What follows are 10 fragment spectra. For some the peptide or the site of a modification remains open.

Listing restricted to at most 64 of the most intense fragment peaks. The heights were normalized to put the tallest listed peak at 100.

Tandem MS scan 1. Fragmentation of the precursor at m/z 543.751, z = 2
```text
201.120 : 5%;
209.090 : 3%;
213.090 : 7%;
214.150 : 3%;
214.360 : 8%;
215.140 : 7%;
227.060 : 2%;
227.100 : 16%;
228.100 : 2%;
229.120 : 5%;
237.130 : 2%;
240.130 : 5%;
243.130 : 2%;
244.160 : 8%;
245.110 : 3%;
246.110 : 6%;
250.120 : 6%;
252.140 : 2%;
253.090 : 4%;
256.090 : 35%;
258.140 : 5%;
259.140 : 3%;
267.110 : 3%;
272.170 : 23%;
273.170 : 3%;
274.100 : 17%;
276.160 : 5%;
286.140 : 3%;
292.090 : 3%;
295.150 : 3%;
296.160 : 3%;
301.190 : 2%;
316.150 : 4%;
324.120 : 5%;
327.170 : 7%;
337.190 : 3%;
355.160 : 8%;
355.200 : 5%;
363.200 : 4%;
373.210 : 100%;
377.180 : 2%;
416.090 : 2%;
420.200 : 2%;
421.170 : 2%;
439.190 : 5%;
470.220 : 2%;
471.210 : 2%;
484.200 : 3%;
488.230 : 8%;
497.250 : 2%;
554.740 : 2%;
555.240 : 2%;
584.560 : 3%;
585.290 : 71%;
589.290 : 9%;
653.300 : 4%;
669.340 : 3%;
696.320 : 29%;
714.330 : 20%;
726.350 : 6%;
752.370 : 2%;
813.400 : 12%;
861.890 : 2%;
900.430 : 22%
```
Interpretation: DASVEPDPEK (99%)
Mods: none
Calculated monoisotopic mass: 1085.4877 Da
Annotated peaks: int. VE 229.120 | a3 246.110 | b3-H2O 256.090 | y2-H2O 258.140 | b3 274.100 | y2 276.160 | int. SVE 316.150 | b4-H2O 355.160 | y3-H2O 355.200 | y3 373.210 | y4-H2O 470.220 | y4-NH3 471.210 | b5-H2O 484.200 | y4 488.230 | y5 585.290 | y6-H2O 696.320 | y6 714.330 | y7 813.400 | y8 900.430

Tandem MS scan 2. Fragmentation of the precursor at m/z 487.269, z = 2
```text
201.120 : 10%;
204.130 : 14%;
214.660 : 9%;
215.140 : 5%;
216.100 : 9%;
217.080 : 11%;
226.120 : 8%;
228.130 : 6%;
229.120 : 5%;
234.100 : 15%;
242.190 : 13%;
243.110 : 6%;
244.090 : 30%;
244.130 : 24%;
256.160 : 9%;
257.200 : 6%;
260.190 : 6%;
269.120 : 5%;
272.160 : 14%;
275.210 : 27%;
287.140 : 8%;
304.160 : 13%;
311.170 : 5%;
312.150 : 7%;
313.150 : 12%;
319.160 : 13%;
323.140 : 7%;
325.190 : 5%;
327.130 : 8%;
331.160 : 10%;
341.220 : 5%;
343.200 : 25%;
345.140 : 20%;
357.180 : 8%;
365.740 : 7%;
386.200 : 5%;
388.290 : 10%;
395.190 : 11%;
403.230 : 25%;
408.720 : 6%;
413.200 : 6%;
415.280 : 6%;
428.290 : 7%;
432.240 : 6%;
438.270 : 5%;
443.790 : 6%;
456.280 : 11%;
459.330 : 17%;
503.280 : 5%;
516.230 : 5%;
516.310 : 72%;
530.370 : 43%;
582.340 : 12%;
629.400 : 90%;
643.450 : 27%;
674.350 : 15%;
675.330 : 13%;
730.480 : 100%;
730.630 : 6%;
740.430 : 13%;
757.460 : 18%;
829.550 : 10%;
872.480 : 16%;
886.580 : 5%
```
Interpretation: GADTILLDR (60%); anything else (40%)
Annotated peaks: a3 216.100 | b3 244.090 | b4-H2O 327.130 | b4 345.140 | y3-NH3 386.200 | y3 403.230 | y4 516.310 | y5 629.400

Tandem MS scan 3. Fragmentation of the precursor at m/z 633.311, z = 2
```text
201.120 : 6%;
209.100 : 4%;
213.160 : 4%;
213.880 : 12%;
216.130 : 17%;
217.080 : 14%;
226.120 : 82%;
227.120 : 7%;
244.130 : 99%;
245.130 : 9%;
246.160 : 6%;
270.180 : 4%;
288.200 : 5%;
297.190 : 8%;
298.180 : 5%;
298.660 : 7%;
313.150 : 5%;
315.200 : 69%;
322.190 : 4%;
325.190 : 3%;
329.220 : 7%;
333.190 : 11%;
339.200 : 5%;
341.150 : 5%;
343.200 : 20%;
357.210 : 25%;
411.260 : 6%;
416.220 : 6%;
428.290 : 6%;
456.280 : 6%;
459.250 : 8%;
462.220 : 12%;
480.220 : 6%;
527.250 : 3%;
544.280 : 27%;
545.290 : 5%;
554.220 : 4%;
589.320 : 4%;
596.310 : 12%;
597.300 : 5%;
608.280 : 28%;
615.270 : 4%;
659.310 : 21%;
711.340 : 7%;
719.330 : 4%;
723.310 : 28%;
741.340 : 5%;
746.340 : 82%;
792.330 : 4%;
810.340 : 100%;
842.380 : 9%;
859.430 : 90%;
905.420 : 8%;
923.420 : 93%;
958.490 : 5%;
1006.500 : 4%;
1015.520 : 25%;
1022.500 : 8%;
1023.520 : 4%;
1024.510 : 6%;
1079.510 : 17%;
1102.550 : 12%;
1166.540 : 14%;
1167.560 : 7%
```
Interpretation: VSGVLSDQM[Oxidation]SAR (99%)
Mods: oxidation on M9
Calculated monoisotopic mass: 1264.6082 Da
Annotated peaks: int. VL 213.160 | a3 216.130 | b3-H2O 226.120 | b3 244.130 | y2 246.160 | int. GVL 270.180 | a4 315.200 | b4-H2O 325.190 | y3 333.190 | b4 343.200 | a5 428.290 | b5 456.280 | y8(2+) 462.220 | y4 480.220 | y5-CH4SO 544.280 | y5 608.280 | y6-CH4SO 659.310 | y6 723.310 | y7-CH4SO 746.340 | y7-H2O 792.330 | y7 810.340 | y8-CH4SO 859.430 | y8-H2O 905.420 | y8 923.420 | y9-CH4SO 958.490 | y10-CH4SO 1015.520 | y9 1022.500 | y10 1079.510 | y11-CH4SO 1102.550 | y11 1166.540

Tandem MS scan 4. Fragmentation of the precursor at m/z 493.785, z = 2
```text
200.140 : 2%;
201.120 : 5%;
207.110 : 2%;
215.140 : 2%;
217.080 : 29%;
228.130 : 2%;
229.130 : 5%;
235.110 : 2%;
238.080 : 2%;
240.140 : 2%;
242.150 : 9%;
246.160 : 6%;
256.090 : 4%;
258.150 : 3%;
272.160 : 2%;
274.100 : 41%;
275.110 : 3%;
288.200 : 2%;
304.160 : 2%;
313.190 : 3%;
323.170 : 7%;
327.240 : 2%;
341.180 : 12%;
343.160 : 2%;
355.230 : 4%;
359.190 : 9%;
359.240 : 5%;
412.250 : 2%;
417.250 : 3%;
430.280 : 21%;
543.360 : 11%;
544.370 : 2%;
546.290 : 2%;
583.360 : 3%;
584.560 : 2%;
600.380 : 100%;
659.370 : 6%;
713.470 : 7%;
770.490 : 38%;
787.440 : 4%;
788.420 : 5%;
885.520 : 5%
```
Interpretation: TDGIGLAIAR (99%)
Mods: none
Calculated monoisotopic mass: 985.5556 Da
Annotated peaks: b2 217.080 | y2-NH3 229.130 | int. GLA 242.150 | y2 246.160 | b3-H2O 256.090 | b3 274.100 | int. DGIG 343.160 | y3 359.240 | y4 430.280 | y5 543.360 | y6-NH3 583.360 | y6 600.380 | y7 713.470 | y8 770.490 | y9 885.520

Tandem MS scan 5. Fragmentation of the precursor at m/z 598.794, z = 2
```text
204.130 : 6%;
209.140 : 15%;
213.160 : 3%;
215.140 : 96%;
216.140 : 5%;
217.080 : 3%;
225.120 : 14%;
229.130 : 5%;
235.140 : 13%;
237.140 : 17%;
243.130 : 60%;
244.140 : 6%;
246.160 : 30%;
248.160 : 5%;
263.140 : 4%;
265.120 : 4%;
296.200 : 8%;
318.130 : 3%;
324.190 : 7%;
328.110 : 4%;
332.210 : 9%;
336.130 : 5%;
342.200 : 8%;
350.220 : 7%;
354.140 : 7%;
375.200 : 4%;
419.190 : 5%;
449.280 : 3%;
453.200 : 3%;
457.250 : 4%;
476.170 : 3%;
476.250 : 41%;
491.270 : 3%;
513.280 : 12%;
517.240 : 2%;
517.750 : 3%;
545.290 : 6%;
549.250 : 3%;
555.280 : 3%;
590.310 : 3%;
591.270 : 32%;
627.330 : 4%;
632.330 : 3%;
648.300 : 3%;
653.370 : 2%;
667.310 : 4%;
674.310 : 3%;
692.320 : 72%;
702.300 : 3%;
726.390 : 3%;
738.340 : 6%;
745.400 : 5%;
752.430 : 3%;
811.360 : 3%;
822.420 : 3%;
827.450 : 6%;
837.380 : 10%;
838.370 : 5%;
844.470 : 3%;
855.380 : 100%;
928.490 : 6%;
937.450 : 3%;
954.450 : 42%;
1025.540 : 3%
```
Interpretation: ELVYTDTEAR (99%)
Mods: none
Calculated monoisotopic mass: 1195.5721 Da
Annotated peaks: int. LV 213.160 | a2 215.140 | int. TD 217.080 | b2-H2O 225.120 | y2-NH3 229.130 | b2 243.130 | y2 246.160 | int. VY 263.140 | int. YT 265.120 | int. TDT 318.130 | b3-H2O 324.190 | b3 342.200 | y3 375.200 | y7-H2O(2+) 419.190 | y4 476.250 | y5 591.270 | y6-H2O 674.310 | y6 692.320 | y7-H2O 837.380 | y7-NH3 838.370 | y7 855.380 | y8 954.450

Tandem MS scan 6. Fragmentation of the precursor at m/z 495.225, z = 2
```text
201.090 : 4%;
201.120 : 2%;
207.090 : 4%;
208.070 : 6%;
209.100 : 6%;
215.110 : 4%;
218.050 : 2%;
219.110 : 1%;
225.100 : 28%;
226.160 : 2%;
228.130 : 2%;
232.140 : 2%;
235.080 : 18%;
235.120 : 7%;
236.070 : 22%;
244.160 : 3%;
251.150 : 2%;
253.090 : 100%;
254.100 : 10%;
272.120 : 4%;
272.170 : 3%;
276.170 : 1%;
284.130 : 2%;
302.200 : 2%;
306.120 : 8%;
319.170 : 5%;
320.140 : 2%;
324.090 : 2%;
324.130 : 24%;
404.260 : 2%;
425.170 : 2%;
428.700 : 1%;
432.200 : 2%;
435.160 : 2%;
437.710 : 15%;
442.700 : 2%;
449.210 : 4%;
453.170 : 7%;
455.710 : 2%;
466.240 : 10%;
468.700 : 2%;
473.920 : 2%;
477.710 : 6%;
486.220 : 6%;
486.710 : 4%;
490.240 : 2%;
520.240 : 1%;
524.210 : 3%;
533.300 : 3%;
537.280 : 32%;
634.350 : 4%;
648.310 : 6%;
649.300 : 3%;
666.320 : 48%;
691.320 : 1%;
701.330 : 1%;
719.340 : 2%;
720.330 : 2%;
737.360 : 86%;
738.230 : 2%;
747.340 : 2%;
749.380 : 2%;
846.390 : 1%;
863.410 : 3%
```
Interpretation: DHAEAFSGR (99%)
Mods: none
Calculated monoisotopic mass: 988.4363 Da
Annotated peaks: y2-NH3 215.110 | a2 225.100 | y2 232.140 | b2-H2O 235.080 | b2 253.090 | b3-H2O 306.120 | y3 319.170 | b3 324.130 | y8-H2O(2+) 428.700 | b4-H2O 435.160 | y8(2+) 437.710 | y4-NH3 449.210 | b4 453.170 | y4 466.240 | precursor-H2O(2+) 486.220 | precursor-NH3(2+) 486.710 | b5 524.210 | y5 537.280 | y6-H2O 648.310 | y6-NH3 649.300 | y6 666.320 | y7-H2O 719.340 | y7-NH3 720.330 | y7 737.360

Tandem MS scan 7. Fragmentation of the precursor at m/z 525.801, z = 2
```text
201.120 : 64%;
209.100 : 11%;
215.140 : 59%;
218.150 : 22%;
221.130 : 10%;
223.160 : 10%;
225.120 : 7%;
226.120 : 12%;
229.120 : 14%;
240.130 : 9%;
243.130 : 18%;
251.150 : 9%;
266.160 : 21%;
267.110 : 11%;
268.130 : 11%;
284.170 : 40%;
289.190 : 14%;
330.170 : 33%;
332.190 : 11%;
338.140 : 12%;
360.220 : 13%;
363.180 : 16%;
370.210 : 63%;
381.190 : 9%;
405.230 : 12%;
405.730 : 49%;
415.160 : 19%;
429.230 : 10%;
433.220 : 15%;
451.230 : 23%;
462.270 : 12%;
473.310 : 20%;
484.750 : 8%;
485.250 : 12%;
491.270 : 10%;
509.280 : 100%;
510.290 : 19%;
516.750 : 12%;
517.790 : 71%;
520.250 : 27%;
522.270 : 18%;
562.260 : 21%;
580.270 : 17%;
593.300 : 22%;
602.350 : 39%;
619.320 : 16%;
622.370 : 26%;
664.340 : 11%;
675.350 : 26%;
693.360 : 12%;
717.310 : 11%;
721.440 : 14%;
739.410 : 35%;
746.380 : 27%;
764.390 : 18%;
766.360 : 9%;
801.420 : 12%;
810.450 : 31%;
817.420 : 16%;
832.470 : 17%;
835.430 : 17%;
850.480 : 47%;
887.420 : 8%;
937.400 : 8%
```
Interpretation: TVEVLPQHK (99%)
Mods: none
Calculated monoisotopic mass: 1049.5869 Da
Annotated peaks: b2 201.120 | y2-H2O 266.160 | y2 284.170 | b3 330.170 | int. PQH 363.180 | b4 429.230 | y4-H2O 491.270 | y4 509.280 | y5 622.370 | y6 721.440 | y7-H2O 832.470 | y7 850.480

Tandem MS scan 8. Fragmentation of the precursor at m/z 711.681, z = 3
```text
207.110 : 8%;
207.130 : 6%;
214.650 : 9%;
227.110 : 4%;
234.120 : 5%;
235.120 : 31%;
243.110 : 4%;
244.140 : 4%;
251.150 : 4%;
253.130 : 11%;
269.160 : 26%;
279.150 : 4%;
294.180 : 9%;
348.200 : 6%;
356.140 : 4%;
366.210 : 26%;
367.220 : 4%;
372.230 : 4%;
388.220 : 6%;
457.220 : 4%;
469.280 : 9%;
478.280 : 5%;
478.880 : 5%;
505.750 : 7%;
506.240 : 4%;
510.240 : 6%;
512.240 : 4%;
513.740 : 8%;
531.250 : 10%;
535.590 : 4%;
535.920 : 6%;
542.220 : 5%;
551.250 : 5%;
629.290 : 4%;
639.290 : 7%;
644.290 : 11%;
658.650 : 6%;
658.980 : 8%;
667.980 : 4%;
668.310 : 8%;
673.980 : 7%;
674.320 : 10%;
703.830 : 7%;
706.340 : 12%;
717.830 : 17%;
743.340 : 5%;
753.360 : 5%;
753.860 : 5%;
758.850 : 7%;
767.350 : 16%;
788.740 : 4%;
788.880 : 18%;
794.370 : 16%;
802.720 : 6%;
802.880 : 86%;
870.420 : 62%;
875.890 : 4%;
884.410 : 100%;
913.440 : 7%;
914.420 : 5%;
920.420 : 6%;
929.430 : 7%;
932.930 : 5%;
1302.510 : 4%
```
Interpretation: SRHEEHERPEFVAYPHL (99%)
Mods: none
Calculated monoisotopic mass: 2132.0188 Da
Annotated peaks: b2-NH3 227.110 | int. PH 235.120 | b2 244.140 | y2-H2O 251.150 | y2 269.160 | y3-H2O 348.200 | y3 366.210 | b4 510.240 | b8(2+) 531.250 | b5 639.290 | b10(2+) 644.290 | b11(2+) 717.830 | b12-NH3(2+) 758.850 | b12(2+) 767.350 | b13-NH3(2+) 794.370 | b13(2+) 802.880 | b14-NH3(2+) 875.890 | b14(2+) 884.410 | b15(2+) 932.930

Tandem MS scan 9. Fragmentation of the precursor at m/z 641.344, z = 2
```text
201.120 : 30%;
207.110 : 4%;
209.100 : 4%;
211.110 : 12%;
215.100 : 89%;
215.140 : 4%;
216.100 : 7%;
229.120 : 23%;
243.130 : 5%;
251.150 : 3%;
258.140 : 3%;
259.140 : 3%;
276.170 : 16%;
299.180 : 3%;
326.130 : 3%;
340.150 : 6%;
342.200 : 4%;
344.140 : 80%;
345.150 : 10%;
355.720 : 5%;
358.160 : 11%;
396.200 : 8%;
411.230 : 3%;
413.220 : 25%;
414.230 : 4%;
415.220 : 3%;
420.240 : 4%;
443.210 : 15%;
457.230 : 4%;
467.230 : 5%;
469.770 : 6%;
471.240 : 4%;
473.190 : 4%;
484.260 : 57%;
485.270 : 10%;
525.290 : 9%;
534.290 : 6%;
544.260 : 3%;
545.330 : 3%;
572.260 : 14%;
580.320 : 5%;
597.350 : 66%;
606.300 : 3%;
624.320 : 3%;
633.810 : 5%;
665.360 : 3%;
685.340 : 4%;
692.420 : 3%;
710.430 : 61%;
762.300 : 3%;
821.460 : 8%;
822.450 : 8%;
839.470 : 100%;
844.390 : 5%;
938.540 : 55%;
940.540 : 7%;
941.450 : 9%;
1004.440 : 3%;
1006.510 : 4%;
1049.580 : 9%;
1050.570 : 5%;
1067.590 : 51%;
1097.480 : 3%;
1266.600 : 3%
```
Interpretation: DVEVELLAHTR (99%)
Mods: none
Calculated monoisotopic mass: 1280.6725 Da
Annotated peaks: b2 215.100 | int. VE 229.120 | y2-NH3 259.140 | y2 276.170 | y5(2+) 299.180 | b3-H2O 326.130 | int. EVE-H2O 340.150 | int. VEL 342.200 | b3 344.140 | y6(2+) 355.720 | int. EVE 358.160 | y3-NH3 396.200 | y7-H2O(2+) 411.230 | y3 413.220 | a4 415.220 | y7(2+) 420.240 | b4 443.210 | int. VEVE 457.230 | y4-NH3 467.230 | y8(2+) 469.770 | y4 484.260 | y9-H2O(2+) 525.290 | y9(2+) 534.290 | a5 544.260 | b5 572.260 | y5-NH3 580.320 | y5 597.350 | b6 685.340 | y6-H2O 692.420 | y6 710.430 | y7-H2O 821.460 | y7-NH3 822.450 | y7 839.470 | y8 938.540 | b9 1006.510 | y9-H2O 1049.580 | y9-NH3 1050.570 | y9 1067.590

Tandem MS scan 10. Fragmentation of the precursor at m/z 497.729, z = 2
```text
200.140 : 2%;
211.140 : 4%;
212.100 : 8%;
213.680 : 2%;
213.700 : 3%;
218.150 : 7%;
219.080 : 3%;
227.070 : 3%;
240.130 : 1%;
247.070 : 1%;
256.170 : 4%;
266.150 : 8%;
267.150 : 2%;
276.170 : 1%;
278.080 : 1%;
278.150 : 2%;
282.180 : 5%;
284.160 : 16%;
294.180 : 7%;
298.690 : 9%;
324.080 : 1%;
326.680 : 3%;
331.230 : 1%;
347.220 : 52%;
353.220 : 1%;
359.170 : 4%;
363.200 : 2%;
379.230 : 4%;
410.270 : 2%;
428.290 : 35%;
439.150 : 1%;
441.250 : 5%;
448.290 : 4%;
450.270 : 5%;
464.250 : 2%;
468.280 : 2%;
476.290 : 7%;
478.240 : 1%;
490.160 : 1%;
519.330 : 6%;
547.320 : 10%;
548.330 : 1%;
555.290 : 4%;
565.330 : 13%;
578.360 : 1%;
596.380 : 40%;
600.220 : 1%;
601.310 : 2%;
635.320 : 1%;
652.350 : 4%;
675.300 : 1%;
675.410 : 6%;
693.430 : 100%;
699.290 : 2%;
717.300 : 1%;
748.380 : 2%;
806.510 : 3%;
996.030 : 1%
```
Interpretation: DMFHSVMK (55%); anything else (45%)
Annotated peaks: a2 219.080 | b2 247.070 | y2 278.150 | y4 464.250 | b5-H2O 600.220 | y5 601.310 | b6-H2O 699.290 | b6 717.300 | y6 748.380

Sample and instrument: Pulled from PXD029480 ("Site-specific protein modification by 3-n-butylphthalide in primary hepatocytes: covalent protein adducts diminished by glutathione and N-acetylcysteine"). The sample derives from Rattus norvegicus. For digestion, trypsin was used. Which instrument? Q Exactive HF-X.